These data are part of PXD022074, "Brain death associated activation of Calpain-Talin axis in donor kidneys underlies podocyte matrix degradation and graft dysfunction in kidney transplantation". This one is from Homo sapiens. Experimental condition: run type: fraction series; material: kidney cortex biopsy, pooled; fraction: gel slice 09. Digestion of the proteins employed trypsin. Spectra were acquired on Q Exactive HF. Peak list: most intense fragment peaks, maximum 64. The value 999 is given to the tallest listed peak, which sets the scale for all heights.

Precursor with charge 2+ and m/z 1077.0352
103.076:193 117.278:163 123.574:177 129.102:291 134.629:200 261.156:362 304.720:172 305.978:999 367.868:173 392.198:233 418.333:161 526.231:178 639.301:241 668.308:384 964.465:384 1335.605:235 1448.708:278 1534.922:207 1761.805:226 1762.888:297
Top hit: [-17.0265]-QEERLPIDENQLALEMNK (confidence 0.90)
Precursor mass error: +4.1 ppm; Precursor neutral mass: 2152.056 Da
Assigned peaks: 129.10 y1-H2O | 261.16 y2 | 392.20 y3 | 526.23 b4 | 639.30 b5 | 668.31 b11(2+) | 964.47 b8 | 1335.61 b11 | 1448.71 b12